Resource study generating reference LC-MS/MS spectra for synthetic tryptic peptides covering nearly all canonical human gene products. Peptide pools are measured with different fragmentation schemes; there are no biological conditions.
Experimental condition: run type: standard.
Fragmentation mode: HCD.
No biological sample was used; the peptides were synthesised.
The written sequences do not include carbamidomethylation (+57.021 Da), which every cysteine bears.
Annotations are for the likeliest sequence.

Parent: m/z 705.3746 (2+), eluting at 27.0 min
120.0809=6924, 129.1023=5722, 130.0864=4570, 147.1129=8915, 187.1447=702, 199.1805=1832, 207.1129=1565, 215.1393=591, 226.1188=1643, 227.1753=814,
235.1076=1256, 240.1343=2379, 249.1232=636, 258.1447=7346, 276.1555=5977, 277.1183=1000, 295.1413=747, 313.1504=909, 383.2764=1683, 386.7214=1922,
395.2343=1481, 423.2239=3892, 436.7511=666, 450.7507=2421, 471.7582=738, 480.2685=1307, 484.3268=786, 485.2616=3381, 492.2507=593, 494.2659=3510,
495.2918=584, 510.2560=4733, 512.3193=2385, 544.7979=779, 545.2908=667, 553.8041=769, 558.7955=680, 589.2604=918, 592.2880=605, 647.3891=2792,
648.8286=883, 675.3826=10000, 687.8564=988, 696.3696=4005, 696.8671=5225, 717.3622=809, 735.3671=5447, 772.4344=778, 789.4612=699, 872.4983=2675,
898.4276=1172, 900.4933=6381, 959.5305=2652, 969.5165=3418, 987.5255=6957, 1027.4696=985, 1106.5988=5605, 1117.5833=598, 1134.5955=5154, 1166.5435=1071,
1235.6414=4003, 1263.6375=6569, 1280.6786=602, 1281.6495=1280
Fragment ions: 147.1129 y1+, 276.1555 y2+, 423.2239 y3+, 510.2560 y4+, 735.3671 y6+, 898.4276 y7+, 1027.4696 y8+, 592.2880 y9++, 648.8286 y10++, 227.1753 b2+, 383.2764 b3+, 512.3193 b4+, 675.3826 b5+, 772.4344 b6+, 386.7214 b6++, 900.4933 b7+, 450.7507 b7++, 987.5255 b8+, 494.2659 b8++, 1134.5955 b9+, 1263.6375 b10+, 129.1023 y1-H2O+, 130.0864 y1-NH3+, 258.1447 y2-H2O+, 717.3622 y6-H2O+, 1166.5435 y9-NH3+, 495.2918 b4-NH3+, 969.5165 b8-H2O+, 485.2616 b8-H2O++, 558.7955 b9-H2O++, 199.1805 a2+, 484.3268 a4+, 647.3891 a5+, 872.4983 a7+, 959.5305 a8+, 1106.5988 a9+, 1235.6414 a10+, 696.3696 precursor-H2O++, 696.8671 precursor-NH3++, 207.1129 int SF-CO, 226.1188 int PQ, 235.1076 int SF, 249.1232 int FE-CO, 277.1183 int FE, 295.1413 int PQS-H2O, 313.1504 int PQS, 589.2604 int PQSFE, 120.0809 imm F
First choice: LLREYPQSFEK (0.99)
Mods: none
Calculated monoisotopic mass: 1408.7351 Da
Precursor error: -0.3 ppm
Order taken from the database: none